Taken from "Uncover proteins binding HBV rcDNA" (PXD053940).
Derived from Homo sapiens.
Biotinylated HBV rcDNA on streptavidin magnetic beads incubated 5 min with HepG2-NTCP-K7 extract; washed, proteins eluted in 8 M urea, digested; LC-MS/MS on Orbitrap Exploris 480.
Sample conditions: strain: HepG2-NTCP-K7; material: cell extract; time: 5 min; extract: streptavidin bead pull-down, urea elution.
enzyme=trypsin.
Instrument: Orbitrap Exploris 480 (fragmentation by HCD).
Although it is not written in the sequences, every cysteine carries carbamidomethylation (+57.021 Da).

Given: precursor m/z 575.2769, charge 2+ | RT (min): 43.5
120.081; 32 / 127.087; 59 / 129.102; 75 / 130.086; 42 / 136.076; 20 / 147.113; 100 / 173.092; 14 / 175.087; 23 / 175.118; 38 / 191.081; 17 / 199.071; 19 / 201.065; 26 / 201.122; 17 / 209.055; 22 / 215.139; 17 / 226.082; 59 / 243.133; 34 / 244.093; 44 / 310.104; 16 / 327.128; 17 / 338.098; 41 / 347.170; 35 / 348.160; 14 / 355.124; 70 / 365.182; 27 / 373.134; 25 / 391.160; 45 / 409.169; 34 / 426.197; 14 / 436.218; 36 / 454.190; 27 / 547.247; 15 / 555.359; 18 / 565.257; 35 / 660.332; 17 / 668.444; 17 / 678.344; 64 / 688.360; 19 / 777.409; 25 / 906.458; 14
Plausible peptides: {"ENEVLEAW[Dioxidation]K": "90%"}
Mods: dioxidation on W8; Elemental formula: C50H76N12O19; Error: +3.7 ppm; Cleavages seen: 7 of 8; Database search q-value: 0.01; From protein: Spectrin beta chain, non-erythrocytic 1 (SPTBN1, Q01082); Location: 1886-1894; Organism: Homo sapiens; Neutral mass: 1148.539 Da
Fragment annotation: 129.102 = y_1-H2O, 130.086 = y_1-NH3, 147.113 = y_1, 215.139 = internal LE-CO, 226.082 = b_2-H2O, 243.133 = internal LE, 244.093 = b_2, 347.170 = y_2-H2O, 355.124 = b_3-H2O, 365.182 = y_2, 373.134 = b_3, 436.218 = y_3, 454.190 = b_4-H2O, 547.247 = y_4-H2O, 565.257 = y_4, 660.332 = y_5-H2O, 678.344 = y_5, 777.409 = y_6, 906.458 = y_7